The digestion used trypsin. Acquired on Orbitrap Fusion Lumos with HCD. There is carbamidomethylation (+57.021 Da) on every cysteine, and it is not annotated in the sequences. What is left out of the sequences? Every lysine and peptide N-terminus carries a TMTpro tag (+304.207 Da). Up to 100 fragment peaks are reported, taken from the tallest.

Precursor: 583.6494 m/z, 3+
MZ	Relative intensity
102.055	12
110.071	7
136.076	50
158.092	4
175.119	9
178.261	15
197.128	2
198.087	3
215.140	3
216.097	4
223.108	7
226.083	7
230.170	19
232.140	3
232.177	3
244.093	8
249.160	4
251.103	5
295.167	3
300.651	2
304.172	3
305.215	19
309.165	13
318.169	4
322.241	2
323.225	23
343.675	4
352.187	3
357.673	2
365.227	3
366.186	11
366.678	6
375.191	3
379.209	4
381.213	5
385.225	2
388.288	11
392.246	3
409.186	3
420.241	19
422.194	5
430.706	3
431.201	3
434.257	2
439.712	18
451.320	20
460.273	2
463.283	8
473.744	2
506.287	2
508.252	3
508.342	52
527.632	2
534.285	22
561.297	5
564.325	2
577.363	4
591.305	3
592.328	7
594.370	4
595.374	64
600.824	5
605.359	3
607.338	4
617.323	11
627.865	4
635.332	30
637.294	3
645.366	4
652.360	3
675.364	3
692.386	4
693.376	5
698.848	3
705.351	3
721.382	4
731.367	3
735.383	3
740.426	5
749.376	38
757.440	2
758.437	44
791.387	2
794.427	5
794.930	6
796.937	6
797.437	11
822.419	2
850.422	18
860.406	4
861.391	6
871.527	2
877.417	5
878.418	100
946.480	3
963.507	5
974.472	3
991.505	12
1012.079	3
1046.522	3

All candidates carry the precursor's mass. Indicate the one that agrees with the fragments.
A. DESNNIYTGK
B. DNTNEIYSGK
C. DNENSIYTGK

Candidate B. Compare the matched b and y ions: 4 for A, 11 for B and 4 for C.

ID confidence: firm
Peak labels: imm. E (102.06), imm. Y (136.08), internal NT-H2O (198.09), internal NT (216.10), internal YS-CO (223.11), internal NE-H2O (226.08), internal NE (244.09), internal YS (251.10), cleaved tag (305.22), a(1) (392.25), b(1) (420.24), y(1) (451.32), a(2) (506.29), y(2) (508.34), b(2) (534.29), y(3)-H2O (577.36), y(3) (595.37), a(3) (607.34), b(3)-H2O (617.32), b(3) (635.33), a(4) (721.38), b(4)-H2O (731.37), y(4)-H2O (740.43), b(4) (749.38), y(4) (758.44), a(5) (850.42), b(5)-H2O (860.41), b(5)-NH3 (861.39), y(5) (871.53), b(5) (878.42), a(6) (963.51), b(6)-NH3 (974.47), b(6) (991.51)